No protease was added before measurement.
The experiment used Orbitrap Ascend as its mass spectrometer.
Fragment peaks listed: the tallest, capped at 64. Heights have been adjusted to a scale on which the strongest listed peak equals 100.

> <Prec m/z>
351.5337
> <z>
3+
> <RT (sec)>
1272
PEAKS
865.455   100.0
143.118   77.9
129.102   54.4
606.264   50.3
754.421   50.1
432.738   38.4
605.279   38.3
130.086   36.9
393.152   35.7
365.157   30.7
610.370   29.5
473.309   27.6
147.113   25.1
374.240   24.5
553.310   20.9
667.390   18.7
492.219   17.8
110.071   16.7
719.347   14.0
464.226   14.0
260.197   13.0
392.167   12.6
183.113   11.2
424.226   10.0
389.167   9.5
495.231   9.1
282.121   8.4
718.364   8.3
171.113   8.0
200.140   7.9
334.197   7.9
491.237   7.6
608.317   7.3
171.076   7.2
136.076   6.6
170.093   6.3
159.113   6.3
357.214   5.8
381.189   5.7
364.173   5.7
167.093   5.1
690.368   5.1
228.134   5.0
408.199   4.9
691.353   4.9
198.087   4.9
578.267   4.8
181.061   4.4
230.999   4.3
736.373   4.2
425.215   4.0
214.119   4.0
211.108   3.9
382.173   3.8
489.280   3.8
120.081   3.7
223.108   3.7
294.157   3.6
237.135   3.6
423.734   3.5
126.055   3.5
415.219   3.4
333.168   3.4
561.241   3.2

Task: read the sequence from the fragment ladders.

The neutral mass is 1051.579 Da for the 3+ precursor at m/z 351.5337.

y ions in order from the C-terminus, measured from water plus a proton (19.018):
y1 147.113: +128.095 = K
y2 260.197: +113.084 = L/I
y3 374.240: +114.043 = N
y4 473.309: +99.069 = V
y5 610.370: +137.061 = H
y6 667.390: +57.020 = G
y7 754.421: +87.031 = S
Interval from the last y ion to the full peptide (MH+): 298.17 = a gap, left open

Putting the steps together: <gap 298.17>SGHVNLK. This is not a full sequence. Read L as L or I.

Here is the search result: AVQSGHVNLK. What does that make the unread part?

Gap 298.17 -> AVQ (298.164)
The whole peptide comes to 1051.577 Da, against 1051.579 measured.

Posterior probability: 99%
Fragment matches:
110.071 H immonium
129.102 y1-H2O
130.086 y1-NH3
143.118 a2
147.113 y1
171.113 b2
200.140 int(VQ-CO)
214.119 int(VN)
228.134 int(VQ)
237.135 int(HV)
260.197 y2
282.121 int(SGH)
294.157 int(GHV)
334.197 y6²⁺
357.214 y3-NH3
374.240 y3
381.189 int(SGHV)
408.199 int(GHVN)
425.215 b5-H2O
432.738 y8-H2O²⁺
473.309 y4
610.370 y5
667.390 y6
754.421 y7
865.455 y8-NH3